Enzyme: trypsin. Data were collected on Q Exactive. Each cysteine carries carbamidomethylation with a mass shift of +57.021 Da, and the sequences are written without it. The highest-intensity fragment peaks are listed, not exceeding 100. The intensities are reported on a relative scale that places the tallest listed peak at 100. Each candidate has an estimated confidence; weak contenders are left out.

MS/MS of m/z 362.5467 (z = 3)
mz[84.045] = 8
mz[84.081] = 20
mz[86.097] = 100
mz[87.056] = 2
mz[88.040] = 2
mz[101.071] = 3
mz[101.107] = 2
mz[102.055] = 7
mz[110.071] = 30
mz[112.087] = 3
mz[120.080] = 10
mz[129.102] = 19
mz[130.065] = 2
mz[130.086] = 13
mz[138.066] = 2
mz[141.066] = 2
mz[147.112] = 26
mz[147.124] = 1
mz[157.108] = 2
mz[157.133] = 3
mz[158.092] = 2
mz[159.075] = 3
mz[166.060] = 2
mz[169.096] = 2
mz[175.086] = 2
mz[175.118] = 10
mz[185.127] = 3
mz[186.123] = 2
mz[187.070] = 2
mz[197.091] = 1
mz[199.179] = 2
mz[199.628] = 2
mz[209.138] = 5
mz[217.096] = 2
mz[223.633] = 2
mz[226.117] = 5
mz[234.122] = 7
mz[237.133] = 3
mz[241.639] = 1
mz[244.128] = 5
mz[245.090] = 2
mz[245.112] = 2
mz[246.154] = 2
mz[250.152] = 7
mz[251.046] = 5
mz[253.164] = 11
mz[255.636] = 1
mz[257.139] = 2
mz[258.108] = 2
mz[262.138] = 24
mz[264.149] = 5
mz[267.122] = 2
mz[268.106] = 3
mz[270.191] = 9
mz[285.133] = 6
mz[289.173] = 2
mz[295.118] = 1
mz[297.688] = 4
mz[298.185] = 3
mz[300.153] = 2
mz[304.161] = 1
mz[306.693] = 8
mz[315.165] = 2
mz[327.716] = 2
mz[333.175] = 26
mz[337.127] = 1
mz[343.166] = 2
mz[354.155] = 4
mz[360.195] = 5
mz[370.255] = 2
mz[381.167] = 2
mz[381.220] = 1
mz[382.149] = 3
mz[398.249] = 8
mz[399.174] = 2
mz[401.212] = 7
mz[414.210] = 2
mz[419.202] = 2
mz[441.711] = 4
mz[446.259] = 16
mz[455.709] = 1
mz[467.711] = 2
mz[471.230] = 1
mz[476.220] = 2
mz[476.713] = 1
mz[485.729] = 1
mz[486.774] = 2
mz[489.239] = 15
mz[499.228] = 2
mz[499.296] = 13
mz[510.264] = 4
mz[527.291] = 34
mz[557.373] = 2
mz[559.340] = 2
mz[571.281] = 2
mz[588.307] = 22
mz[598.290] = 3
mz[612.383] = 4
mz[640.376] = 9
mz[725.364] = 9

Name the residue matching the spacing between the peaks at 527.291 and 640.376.
Gap: 113.085 | Match: leucine or isoleucine (L/I) | Residue mass: 113.084

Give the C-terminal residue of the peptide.
Residue: lysine (K).

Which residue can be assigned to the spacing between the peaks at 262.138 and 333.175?
Subtraction gives 71.037, which matches the residue mass of alanine (A) (71.037).

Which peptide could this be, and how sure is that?
LRQELLADK - 99%

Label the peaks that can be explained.
immonium E-H2O at 84.045 | immonium K-NH3 at 84.081 | immonium L/I at 86.097 | immonium D at 88.040 | immonium Q at 101.071 | immonium K at 101.107 | immonium E at 102.055 | immonium R-NH3 at 112.087 | y1-H2O at 129.102 | y1-NH3 at 130.086 | y1 at 147.112 | int. LA-CO at 157.133 | int. AD-CO at 159.075 | int. LA at 185.127 | int. AD at 187.070 | b3^2 at 199.628 | y4^2 at 223.633 | y2-H2O at 244.128 | y2-NH3 at 245.112 | b2-NH3 at 253.164 | b4-NH3^2 at 255.636 | int. QE at 258.108 | y2 at 262.138 | b4^2 at 264.149 | b2 at 270.191 | int. LAD at 300.153 | y3-H2O at 315.165 | y3 at 333.175 | a3 at 370.255 | b3-NH3 at 381.220 | b3 at 398.249 | int. RQE at 414.210 | y4 at 446.259 | y8^2 at 486.774 | a4 at 499.296 | b4-NH3 at 510.264 | b4 at 527.291 | y5 at 559.340 | a5 at 612.383 | b5 at 640.376
Further peaks fit a co-eluting peptide: VNFHVENAR [z=3] - y1 at 175.118 | y2 at 246.154 | y3 at 360.195 | y4 at 489.239 | y5 at 588.307 | y6 at 725.364